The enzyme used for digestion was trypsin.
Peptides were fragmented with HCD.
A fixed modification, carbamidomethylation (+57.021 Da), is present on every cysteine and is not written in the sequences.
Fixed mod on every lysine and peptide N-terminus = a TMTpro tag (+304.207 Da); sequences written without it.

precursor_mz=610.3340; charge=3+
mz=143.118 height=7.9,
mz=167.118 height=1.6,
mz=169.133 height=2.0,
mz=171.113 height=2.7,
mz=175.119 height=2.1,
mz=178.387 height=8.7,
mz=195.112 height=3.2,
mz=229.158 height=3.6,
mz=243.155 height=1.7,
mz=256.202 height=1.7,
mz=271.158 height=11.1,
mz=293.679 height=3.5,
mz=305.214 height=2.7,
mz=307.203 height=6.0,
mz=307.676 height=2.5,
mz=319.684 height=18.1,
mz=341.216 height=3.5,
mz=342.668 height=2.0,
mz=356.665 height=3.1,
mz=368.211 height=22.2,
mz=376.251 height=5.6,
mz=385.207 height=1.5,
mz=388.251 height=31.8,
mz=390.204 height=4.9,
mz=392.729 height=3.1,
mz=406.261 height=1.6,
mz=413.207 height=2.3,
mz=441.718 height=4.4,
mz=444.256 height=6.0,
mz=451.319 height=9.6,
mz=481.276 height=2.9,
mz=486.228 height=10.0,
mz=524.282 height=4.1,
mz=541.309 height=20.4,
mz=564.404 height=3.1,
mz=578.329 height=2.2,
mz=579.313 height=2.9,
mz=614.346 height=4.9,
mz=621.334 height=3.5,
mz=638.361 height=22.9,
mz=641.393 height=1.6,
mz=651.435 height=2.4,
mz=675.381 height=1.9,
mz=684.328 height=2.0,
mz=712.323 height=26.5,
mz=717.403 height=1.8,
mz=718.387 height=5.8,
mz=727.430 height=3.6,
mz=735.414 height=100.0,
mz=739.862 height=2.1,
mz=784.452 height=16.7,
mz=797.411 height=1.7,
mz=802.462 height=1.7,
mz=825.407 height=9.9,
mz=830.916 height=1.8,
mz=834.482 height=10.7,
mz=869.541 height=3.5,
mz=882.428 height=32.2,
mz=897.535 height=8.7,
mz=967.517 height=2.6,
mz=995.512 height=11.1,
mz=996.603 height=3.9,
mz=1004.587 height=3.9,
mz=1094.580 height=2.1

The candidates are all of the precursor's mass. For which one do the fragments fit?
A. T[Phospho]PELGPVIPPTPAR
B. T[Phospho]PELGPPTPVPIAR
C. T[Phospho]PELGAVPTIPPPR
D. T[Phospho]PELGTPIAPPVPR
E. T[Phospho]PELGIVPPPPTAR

The peptide is T[Phospho]PELGIVPPPPTAR (E).

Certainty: 99%
Identified fragments:
| m/z | ion |
|---|---|
| 143.12 | internal-LG-CO |
| 167.12 | internal-PP-CO |
| 171.11 | internal-LG |
| 175.12 | y1 |
| 195.11 | internal-PP |
| 271.16 | y5^2 |
| 305.21 | cleaved tag |
| 319.68 | y6^2 |
| 368.21 | y7^2 |
| 444.26 | y4 |
| 486.23 | b1 |
| 524.28 | y5-NH3 |
| 541.31 | y5 |
| 614.35 | b3-H3PO4 |
| 621.33 | y6-NH3 |
| 638.36 | y6 |
| 684.33 | a3 |
| 712.32 | b3 |
| 717.40 | y7-H2O |
| 718.39 | y7-NH3 |
| 727.43 | b4-H3PO4 |
| 735.41 | y7 |
| 784.45 | b5-H3PO4 |
| 797.41 | a4 |
| 825.41 | b4 |
| 834.48 | y8 |
| 882.43 | b5 |
| 897.54 | b6-H3PO4 |
| 967.52 | a6 |
| 995.51 | b6 |
| 996.60 | b7-H3PO4 |
| 1004.59 | y10 |
| 1094.58 | b7 |